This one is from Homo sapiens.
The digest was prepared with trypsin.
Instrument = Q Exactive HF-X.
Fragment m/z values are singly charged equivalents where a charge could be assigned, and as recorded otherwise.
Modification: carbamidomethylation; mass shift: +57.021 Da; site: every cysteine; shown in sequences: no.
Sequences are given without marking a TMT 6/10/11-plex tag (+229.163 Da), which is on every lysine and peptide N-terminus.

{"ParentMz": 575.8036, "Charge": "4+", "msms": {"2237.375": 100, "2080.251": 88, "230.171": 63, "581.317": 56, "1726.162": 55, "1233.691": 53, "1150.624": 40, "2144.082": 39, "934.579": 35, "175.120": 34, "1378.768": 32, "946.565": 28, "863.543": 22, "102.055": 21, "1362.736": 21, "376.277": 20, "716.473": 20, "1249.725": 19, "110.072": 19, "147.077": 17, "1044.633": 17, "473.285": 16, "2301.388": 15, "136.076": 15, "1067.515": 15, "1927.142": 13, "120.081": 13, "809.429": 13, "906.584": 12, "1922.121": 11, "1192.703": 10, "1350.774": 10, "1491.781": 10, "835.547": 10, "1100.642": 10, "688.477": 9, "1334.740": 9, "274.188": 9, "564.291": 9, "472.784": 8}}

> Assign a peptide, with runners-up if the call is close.
KEFAPSDEELDSYRR [very high]

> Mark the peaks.
230.171 cleaved tag | 581.317 y4 | 1233.691 b7 | 934.579 b4 | 175.120 y1 | 863.543 b3 | 102.055 imm. E | 1362.736 b8 | 716.473 b2 | 136.076 imm. Y | 1067.515 y8 | 120.081 imm. F | 809.429 y6 | 906.584 a4 | 1491.781 b9 | 835.547 a3 | 688.477 a2 | 1334.740 a8 | 564.291 y4-NH3